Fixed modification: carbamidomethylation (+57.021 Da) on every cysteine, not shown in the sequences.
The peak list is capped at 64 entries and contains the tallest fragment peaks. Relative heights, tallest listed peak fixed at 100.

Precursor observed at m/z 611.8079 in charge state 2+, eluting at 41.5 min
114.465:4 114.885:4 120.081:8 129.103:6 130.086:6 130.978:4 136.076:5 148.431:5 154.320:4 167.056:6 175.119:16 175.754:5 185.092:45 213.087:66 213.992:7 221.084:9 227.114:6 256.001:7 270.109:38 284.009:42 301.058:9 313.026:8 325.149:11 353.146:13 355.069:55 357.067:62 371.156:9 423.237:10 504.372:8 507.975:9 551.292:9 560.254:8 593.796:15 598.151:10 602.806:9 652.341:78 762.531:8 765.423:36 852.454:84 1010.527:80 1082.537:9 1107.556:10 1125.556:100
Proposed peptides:
* PDGTSLTQTFR [secure]
Chemical formula: C52H83N15O19 | Precursor error: +1.9 ppm | Share of listed intensity explained: 64% | Taxon: Homo sapiens
Fragment assignments:
120.081,immonium F
175.119,y1
185.092,a2
213.087,b2
270.109,b3
353.146,b4-H2O
371.156,b4
423.237,y3
551.292,y4
602.806,p-H2O^2+
652.341,y5
765.423,y6
852.454,y7
1010.527,y9
1125.556,y10

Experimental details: The biological source of the sample is Homo sapiens. Tandem mass spectra were obtained by HCD.